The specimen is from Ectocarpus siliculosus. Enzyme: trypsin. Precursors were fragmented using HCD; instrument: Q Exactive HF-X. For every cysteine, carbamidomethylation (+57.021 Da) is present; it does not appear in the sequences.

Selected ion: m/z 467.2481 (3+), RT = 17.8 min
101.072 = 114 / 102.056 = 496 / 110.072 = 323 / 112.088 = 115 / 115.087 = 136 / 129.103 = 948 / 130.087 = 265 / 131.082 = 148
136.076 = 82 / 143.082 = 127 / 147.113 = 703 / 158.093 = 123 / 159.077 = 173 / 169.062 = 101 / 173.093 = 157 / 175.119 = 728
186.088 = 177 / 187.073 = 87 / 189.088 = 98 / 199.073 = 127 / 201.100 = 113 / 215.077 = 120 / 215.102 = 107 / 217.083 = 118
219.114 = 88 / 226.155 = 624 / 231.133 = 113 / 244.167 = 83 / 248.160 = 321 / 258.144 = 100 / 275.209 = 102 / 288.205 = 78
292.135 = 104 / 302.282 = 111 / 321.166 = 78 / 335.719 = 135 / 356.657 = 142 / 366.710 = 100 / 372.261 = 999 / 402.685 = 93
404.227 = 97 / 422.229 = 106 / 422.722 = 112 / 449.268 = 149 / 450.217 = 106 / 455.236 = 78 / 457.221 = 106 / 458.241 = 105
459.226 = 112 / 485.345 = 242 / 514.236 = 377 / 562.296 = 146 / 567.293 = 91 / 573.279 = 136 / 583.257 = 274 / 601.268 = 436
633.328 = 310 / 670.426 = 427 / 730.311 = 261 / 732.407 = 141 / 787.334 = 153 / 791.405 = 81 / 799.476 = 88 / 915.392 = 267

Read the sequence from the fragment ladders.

Since the precursor at m/z 467.2481 has charge 3+, its neutral mass is 1398.722 Da.

The y series is read from the C-terminus and starts from water plus a proton (19.018):
y1 147.113: +128.095 = K
y2 275.209: +128.096 = K
y3 372.261: +97.052 = P
y4 485.345: +113.084 = L/I
y6 670.426: +185.081 = possibly A + N, or G + Q (order not shown)
y7 799.476: +129.050 = E
Subtracting the last y ion from MH+: 600.25 = an unread stretch

From a start of one proton (1.007), the b ions read from the N-terminal end:
b? 457.221: +456.214 = an unread stretch
b? 514.236: +57.015 = G
b? 601.268: +87.032 = S
b? 730.311: +129.043 = E
b? 787.334: +57.023 = G
b? 915.392: +128.058 = Q

Putting the steps together: <456.214>GSEGQLPKK. This is not a full sequence. Read L as L or I.

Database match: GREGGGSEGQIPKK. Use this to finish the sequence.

456.214 Da is GREGG, whose residues add up to 456.208.
The whole peptide comes to 1398.722 Da, against 1398.722 measured.

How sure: very high
Peak identities: 147.113 is y1; 275.209 is y2; 372.261 is y3; 485.345 is y4; 670.426 is y6; 335.719 is y6²⁺; 799.476 is y7; 457.221 is b5; 514.236 is b6; 601.268 is b7; 730.311 is b8; 787.334 is b9; 915.392 is b10; 129.103 is y1-H2O; 130.087 is y1-NH3; 583.257 is b7-H2O; 292.135 is b7-H2O²⁺; 356.657 is b8-H2O²⁺; 573.279 is a7; 101.072 is immonium Q; 102.056 is immonium E; 112.088 is immonium R-NH3